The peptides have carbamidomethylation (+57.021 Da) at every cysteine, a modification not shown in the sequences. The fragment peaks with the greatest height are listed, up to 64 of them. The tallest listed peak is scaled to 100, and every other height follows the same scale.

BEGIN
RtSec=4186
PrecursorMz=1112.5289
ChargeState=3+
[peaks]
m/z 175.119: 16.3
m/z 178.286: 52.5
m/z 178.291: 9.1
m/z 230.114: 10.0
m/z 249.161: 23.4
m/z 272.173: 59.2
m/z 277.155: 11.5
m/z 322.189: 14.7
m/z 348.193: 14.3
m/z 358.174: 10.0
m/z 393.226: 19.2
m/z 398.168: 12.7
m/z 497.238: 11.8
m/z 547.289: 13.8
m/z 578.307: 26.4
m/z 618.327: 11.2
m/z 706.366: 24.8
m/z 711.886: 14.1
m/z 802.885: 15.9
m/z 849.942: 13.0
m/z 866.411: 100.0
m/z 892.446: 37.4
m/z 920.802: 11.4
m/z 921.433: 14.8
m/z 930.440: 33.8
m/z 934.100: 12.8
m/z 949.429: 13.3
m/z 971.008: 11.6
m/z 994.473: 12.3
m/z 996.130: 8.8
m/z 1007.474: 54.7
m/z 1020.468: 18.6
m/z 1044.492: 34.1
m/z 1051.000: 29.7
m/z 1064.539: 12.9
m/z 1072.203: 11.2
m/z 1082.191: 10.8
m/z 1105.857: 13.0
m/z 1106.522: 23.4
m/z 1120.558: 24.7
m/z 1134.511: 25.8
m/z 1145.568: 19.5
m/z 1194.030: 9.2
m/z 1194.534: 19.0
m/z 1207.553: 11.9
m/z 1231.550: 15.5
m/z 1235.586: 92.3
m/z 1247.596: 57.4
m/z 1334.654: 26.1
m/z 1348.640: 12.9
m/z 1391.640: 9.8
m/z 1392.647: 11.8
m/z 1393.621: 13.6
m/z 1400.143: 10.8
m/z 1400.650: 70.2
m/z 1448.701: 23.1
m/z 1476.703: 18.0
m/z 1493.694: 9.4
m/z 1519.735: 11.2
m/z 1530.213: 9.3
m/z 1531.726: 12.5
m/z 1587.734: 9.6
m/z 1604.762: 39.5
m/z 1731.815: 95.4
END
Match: IYGAAAADDTANITQQPDANVDIDWQGQAFR
Conf.: 98%
Also possible: n/a
Modified residues: none
Molecular formula: C144H215N41O51
Monoisotopic mass: 3334.5491 Da
Error: +4.7 ppm
Share of listed intensity explained: 64%
Cleavages seen: 22 of 30
Protein match: Uncharacterized protein YcbX (ycbX, P75863)
Residues: 271-301
Precursor neutral mass: 3334.565 Da
Assigned peaks:
175.12,y1
230.11,int. TQ
249.16,a2
277.16,b2
322.19,y2
358.17,int. TQQ
393.23,y3
398.17,int. PDAN
497.24,int. PDANV
547.29,b6
578.31,y5
618.33,b7
706.37,y6
866.41,y15^2
892.45,y7
921.43,y16-H2O^2
930.44,y16^2
949.43,b10
994.47,y17^2
1007.47,y8
1020.47,b11
1106.52,precursor-H2O^3
1120.56,y9
1134.51,b12
1235.59,y10
1247.60,b13
1334.65,y11
1348.64,b14
1448.70,y12
1476.70,b15
1519.74,y13
1530.21,y29^2
1587.73,b16-NH3
1604.76,b16
1731.82,y15

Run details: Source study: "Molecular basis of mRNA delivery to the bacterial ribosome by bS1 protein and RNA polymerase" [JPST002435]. Sample from Escherichia coli. Sample conditions: fraction: peptide SEC fraction 7. Cleaved with trypsin. Fragment spectra were generated by HCD and measured on Orbitrap Fusion Lumos.